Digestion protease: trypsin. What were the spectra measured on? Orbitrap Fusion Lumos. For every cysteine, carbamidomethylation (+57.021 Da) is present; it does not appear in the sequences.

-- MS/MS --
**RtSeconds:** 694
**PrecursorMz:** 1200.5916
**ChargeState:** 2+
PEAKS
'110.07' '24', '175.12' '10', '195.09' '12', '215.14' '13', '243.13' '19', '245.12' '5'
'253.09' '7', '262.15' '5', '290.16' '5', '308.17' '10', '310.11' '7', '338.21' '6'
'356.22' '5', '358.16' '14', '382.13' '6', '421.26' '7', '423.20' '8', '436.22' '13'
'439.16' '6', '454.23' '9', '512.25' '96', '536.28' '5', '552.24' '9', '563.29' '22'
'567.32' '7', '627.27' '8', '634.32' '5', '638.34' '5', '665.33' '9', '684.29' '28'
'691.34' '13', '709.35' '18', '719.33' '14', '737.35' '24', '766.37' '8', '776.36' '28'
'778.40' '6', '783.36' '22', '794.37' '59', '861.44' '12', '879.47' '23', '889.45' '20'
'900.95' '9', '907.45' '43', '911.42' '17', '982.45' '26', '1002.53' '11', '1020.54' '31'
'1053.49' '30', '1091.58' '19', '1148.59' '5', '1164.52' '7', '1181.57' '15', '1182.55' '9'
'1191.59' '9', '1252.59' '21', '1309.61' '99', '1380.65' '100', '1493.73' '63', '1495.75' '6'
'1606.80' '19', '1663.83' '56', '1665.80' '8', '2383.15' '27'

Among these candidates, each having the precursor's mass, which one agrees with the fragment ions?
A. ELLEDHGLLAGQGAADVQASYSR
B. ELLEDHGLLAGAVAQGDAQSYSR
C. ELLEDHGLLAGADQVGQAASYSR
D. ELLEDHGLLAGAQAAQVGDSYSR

Option: D; peptide: ELLEDHGLLAGAQAAQVGDSYSR.

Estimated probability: 99%
Peak labels: 1380.65 (y14); 1309.61 (y13); 512.25 (y4); 1493.73 (y15); 794.37 (b7); 1663.83 (y17); 907.45 (b8); 1020.54 (b9); 1053.49 (y10); 684.29 (y6); 776.36 (b7-18); 982.45 (y9); 737.35 (b6); 110.07 (H immonium); 783.36 (y7); 1252.59 (y12); 889.45 (b8-18); 243.13 (b2); 1606.80 (y16); 1091.58 (b10); 709.35 (a6); 911.42 (y8); 719.33 (b6-18); 358.16 (int. LED); 215.14 (a2); 195.09 (int. HG); 1002.53 (b9-18); 175.12 (y1); 308.17 (int. HGL); 900.95 (y18^2); 1191.59 (prec-18^2); 627.27 (y5); 766.37 (a7); 423.20 (int. DHGL); 253.09 (int. DH); 310.11 (int. DHG); 1164.52 (y11-17); 421.26 (int. HGLL); 338.21 (b3-18); 382.13 (int. EDH); 439.16 (int. EDHG); 262.15 (y2); 1148.59 (b11); 356.22 (b3); 245.12 (y2-17)